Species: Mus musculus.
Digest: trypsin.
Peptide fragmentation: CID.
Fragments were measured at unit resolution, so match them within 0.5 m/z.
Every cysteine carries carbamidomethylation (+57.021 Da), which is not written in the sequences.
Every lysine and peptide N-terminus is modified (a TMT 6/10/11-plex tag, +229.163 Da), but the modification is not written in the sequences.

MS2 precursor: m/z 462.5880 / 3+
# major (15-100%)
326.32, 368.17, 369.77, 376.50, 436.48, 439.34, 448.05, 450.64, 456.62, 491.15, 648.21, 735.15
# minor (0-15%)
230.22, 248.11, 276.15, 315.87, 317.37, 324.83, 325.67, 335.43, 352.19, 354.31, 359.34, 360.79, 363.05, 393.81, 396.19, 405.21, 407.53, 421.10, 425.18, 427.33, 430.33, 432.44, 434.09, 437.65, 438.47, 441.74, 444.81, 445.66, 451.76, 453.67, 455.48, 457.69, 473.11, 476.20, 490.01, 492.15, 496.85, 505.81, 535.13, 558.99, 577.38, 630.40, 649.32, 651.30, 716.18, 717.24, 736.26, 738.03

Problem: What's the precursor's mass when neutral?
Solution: 1384.742 Da [(m/z − 1.00728) × 3].

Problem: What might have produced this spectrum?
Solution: {"VFTASCDK": "99%"}

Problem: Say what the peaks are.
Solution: 326.32 y3++, 368.17 b5++, 369.77 y4++, 405.21 y5++, 439.34 b6-H2O++, 448.05 b6++ or a2, 456.62 p-H2O+++, 491.15 y2, 492.15 y2 isotope, 505.81 b7++, 577.38 b3, 648.21 b4, 649.32 b4 isotope, 651.30 y3, 717.24 b5-H2O, 735.15 b5, 736.26 b5 isotope

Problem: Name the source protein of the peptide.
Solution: mRNA export factor (Rae1, Q8C570), residues 101 to 108 (not unique: other genes encoding it, 1).